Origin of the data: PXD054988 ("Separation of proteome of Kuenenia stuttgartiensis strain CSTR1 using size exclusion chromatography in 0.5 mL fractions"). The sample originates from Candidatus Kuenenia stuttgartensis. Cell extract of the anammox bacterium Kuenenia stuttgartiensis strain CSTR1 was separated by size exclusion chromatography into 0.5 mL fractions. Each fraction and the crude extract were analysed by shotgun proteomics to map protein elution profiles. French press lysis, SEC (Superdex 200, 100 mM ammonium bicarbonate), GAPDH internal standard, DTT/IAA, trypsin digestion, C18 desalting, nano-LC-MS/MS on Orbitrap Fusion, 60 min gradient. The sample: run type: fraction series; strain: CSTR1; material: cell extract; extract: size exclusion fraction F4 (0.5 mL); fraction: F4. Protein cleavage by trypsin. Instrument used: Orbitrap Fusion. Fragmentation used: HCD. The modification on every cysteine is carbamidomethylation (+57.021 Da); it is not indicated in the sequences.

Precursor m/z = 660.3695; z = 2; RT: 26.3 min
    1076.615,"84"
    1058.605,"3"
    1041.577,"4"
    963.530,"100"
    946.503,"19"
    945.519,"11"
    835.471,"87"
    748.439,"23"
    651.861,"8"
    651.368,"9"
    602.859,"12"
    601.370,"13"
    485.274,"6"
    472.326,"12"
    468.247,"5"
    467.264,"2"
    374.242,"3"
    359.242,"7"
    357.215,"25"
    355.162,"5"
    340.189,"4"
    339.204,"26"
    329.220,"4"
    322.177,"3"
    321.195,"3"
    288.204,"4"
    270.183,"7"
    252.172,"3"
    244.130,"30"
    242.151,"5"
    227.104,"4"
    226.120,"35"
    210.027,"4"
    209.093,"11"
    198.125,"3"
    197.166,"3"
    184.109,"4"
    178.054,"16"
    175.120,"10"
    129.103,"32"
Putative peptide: DKLQSFELALR, almost certain
Theoretical neutral mass: 1318.7245 Da | Precursor error: -0.0 ppm | Explained intensity: 84% | Bond coverage: 10 of 10 | Source protein: Pyruvoyl-dependent arginine decarboxylase AaxB (speA, Q1PZS9) | Residues: 68-78 | Measured neutral mass: 1318.724 Da
Peak annotations: 175.120 y1, 226.120 b2-18, 227.104 b2-17, 242.151 internal LQ, 244.130 b2, 288.204 y2, 329.220 a3, 339.204 b3-18, 340.189 b3-17, 357.215 b3, 359.242 y3, 467.264 b4-18, 468.247 b4-17, 472.326 y4, 485.274 b4, 601.370 y5, 602.859 y10^2, 651.368 precursor-18^2, 651.861 precursor-17^2, 748.439 y6, 835.471 y7, 945.519 y8-18, 946.503 y8-17, 963.530 y8, 1058.605 y9-18, 1076.615 y9